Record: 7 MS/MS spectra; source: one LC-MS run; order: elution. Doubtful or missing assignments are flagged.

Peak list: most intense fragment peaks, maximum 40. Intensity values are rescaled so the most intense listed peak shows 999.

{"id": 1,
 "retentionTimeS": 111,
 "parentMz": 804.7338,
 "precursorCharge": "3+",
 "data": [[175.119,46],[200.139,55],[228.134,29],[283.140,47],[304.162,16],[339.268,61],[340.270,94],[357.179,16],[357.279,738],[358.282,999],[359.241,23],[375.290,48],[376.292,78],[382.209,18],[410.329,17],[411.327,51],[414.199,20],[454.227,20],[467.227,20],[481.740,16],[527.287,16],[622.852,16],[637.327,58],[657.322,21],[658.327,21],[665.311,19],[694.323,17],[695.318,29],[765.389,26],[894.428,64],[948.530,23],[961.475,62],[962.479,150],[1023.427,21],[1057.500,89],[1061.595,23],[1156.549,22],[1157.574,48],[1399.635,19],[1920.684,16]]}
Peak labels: none
Shortlist: no confident match
Precursor neutral mass: 2411.180 Da

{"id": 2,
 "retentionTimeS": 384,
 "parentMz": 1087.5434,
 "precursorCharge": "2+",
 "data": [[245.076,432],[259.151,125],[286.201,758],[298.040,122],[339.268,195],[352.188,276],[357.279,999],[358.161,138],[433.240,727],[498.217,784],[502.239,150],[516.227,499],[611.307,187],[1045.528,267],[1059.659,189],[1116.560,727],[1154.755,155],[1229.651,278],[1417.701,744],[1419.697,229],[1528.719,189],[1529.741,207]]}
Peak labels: 433.240: y4+ | 1045.528: y10+ | 1116.560: y11+ +A | 1229.651: y12+ +I | 1417.701: y14+ +GM | 245.076: b2+ +DE | 358.161: b3+ +I | 516.227: b5+ +SA | 1528.719: y15-NH3+ | 498.217: b5-H2O+ | 611.307: b6-H2O+
Shortlist: {"DEISAIQGMIANAQEAVAQSK": "90%"}
Theoretical neutral mass: 2173.0685 Da
Explained intensity: 59%
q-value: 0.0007
Precursor neutral mass: 2173.072 Da

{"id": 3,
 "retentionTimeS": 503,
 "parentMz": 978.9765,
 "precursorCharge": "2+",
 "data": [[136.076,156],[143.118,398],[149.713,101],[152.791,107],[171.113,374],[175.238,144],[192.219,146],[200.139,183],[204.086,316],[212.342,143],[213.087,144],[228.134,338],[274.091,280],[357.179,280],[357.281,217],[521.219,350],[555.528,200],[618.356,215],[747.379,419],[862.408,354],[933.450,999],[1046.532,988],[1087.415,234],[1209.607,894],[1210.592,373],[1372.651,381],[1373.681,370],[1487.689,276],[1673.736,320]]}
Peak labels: 521.219: y5+ | 747.379: y7+ +LL | 862.408: y8+ +D | 933.450: y9+ +A | 1046.532: y10+ +L | 1209.607: y11+ +Y | 1372.651: y12+ +Y | 1487.689: y13+ +D | 1673.736: y15+ +DA | 171.113: b2+ +GI | 143.118: a2+ | 136.076: immonium Y
Shortlist: {"GILDADYYLADLLSDGDK": "99%"}
Theoretical neutral mass: 1955.9364 Da
Explained intensity: 61%
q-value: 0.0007
Precursor neutral mass: 1955.938 Da

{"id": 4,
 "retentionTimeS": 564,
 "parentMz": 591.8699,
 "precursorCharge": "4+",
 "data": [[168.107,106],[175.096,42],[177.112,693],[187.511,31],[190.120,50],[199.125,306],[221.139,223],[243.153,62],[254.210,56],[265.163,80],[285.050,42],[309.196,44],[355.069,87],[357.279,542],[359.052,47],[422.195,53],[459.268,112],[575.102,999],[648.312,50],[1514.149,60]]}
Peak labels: none
Shortlist: not identified
Precursor neutral mass: 2363.450 Da

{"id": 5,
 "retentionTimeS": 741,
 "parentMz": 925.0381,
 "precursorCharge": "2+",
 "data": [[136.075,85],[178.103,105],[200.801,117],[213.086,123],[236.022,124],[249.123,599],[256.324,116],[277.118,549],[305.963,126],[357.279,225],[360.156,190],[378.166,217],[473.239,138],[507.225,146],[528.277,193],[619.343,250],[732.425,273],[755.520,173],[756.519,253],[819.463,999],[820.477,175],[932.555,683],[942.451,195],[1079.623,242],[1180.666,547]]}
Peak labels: none
Shortlist: no reliable match
Precursor neutral mass: 1848.062 Da

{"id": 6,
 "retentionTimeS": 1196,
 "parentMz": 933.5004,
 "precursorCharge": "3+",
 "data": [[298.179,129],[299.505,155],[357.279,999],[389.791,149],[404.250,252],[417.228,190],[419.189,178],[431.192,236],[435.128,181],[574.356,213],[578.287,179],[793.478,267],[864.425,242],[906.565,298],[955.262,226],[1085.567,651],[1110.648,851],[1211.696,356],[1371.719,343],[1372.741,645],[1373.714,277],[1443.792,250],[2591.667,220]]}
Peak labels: 404.250: y4+ | 793.478: y7+ +YLL | 906.565: y8+ +I | 1110.648: y10+ +GF | 1211.696: y11+ +T | 1371.719: y12+ +C(cam) | 1085.567: b10+ | 864.425: b17-H2O++ | 431.192: int(PAFD)
Shortlist: {"LGIENKPAFDISAAC(cam)TGFIYLLSVAK": "90%"}
Theoretical neutral mass: 2797.4724 Da
Explained intensity: 47%
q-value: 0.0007
Precursor neutral mass: 2797.479 Da

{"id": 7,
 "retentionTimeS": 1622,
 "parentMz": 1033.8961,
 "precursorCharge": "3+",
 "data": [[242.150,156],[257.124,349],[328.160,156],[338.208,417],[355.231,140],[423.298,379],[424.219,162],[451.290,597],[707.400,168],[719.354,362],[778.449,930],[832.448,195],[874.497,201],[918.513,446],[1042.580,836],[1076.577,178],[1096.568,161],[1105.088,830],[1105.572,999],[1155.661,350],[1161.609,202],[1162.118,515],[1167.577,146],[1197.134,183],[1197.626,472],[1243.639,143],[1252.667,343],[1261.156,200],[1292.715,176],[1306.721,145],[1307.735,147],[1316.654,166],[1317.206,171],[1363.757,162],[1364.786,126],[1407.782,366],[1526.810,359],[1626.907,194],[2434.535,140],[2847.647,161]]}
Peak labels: 719.354: y7+ | 832.448: y8+ +I | 1042.580: y10+ +PI | 1155.661: y11+ +L | 1292.715: y12+ +H | 1363.757: y13+ +A | 1526.810: y14+ +Y | 918.513: y17++ +PIV | 1076.577: y20++ +SND | 1105.088: y21++ +G | 1161.609: y22++ +L | 1197.134: y23++ +A | 1261.156: y24++ +Q | 338.208: b3+ +(pyro)-QIL | 451.290: b4+ +I | 707.400: b6+ +QQ | 778.449: b7+ +A | 1096.568: y21-NH3++ | 1252.667: y24-NH3++ | 874.497: b8-NH3+ | 423.298: a4+ | 242.150: int(IQ) | 257.124: int(QQ) | 328.160: int(QQA) | 355.231: int(LIQ) | 1162.118: y22++ isotope | 1197.626: y23++ isotope
Shortlist: {"(pyro)-QILIQQALGSNDPIVYAHLPIILDEASGK": "99%"}
Theoretical neutral mass: 3098.6652 Da
Explained intensity: 76%
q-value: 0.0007
Precursor neutral mass: 3098.666 Da

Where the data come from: Conditions of this sample: organism: Helicobacter pylori. The protease here was trypsin.